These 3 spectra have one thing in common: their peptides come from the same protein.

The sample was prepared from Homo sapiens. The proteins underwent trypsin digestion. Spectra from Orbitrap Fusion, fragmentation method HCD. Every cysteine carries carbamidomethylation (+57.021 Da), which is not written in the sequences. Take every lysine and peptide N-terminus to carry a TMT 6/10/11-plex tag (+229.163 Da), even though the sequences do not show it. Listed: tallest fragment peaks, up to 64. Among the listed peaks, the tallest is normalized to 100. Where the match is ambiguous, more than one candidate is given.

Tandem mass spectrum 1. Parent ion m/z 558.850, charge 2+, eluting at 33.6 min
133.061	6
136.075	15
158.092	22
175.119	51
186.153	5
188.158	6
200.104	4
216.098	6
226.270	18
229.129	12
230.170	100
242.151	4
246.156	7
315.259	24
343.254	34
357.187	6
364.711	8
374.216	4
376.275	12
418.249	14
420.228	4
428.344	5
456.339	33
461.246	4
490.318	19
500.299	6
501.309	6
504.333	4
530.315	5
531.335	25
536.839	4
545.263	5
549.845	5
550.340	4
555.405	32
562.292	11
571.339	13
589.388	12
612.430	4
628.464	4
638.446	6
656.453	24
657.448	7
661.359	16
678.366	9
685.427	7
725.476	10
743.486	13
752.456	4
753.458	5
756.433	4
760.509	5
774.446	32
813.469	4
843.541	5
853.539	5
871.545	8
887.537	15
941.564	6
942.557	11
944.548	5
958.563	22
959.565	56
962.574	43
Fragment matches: 175.12 is y(1), 246.16 is y(2), 374.22 is y(3), 461.25 is y(4), 562.29 is y(5), 661.36 is y(6), 774.45 is y(7), 343.25 is b(1), 456.34 is b(2), 555.41 is b(3), 656.45 is b(4), 743.49 is b(5), 871.55 is b(6), 158.09 is y(1)-17, 229.13 is y(2)-17, 357.19 is y(3)-17, 545.26 is y(5)-17, 756.43 is y(7)-18, 638.45 is b(4)-18, 725.48 is b(5)-18, 853.54 is b(6)-18, 315.26 is a(1), 428.34 is a(2), 628.46 is a(4), 549.85 is p-18^2+, 550.34 is p-17^2+, 200.10 is internal QA, 216.10 is internal SQ, 230.17 is tag ion
Call: LLVTSQAR [almost certain, 99%]

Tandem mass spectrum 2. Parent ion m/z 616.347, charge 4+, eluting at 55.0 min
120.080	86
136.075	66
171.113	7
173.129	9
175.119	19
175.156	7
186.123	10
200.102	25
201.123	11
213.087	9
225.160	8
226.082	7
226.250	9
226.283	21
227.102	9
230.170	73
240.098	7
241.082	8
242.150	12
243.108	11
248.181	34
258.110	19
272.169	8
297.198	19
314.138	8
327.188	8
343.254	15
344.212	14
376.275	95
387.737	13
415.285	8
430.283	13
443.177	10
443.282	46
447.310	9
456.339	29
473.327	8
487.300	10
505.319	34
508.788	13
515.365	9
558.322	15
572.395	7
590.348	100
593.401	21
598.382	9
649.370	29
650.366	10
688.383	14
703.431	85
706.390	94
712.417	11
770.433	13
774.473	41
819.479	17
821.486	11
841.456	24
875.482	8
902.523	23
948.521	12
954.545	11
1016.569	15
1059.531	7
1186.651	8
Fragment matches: 376.28 is y(1), 505.32 is y(2), 649.37 is y(4), 706.39 is y(5), 819.48 is y(6), 948.52 is y(7), 344.21 is b(1), 443.28 is b(2), 590.35 is b(3), 703.43 is b(4), 774.47 is b(5), 902.52 is b(6), 1016.57 is b(7), 487.30 is y(2)-18, 688.38 is y(5)-18, 415.29 is a(2), 171.11 is internal VA, 173.13 is internal SL-28, 200.10 is internal AQ, 201.12 is internal SL, 240.10 is internal QE-18, 242.15 is internal LQ, 243.11 is internal QN, 258.11 is internal QE, 120.08 is Imm-F, 230.17 is tag ion
Call: NVFIAQNVASLQELGGSEK [almost certain, 99%]

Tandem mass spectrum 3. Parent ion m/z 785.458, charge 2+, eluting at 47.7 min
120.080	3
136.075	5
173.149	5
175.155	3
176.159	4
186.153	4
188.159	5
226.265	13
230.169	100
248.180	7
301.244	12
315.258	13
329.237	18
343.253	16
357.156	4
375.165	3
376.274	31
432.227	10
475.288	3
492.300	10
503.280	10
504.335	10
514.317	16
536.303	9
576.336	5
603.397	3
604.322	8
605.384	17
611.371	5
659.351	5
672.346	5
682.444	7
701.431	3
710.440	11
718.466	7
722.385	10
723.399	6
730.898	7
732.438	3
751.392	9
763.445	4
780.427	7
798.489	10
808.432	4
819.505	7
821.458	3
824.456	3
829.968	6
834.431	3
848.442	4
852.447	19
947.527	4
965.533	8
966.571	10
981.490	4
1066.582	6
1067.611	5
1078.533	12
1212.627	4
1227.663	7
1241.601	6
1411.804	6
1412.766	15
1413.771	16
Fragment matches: 376.27 is y(1), 504.34 is y(2), 605.38 is y(3), 718.47 is y(4), 819.51 is y(5), 966.57 is y(6), 1067.61 is y(7), 1227.66 is y(8), 343.25 is b(1), 503.28 is b(2), 604.32 is b(3), 751.39 is b(4), 852.45 is b(5), 965.53 is b(6), 1066.58 is b(7), 701.43 is y(4)-17, 834.43 is b(5)-18, 947.53 is b(6)-18, 315.26 is a(1), 475.29 is a(2), 576.34 is a(3), 723.40 is a(4), 824.46 is a(5), 120.08 is Imm-F, 230.17 is tag ion
Call: LCTFTITQK [almost certain, 99%]

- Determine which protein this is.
  E3 ubiquitin-protein ligase UBR4 (UBR4, Q5T4S7).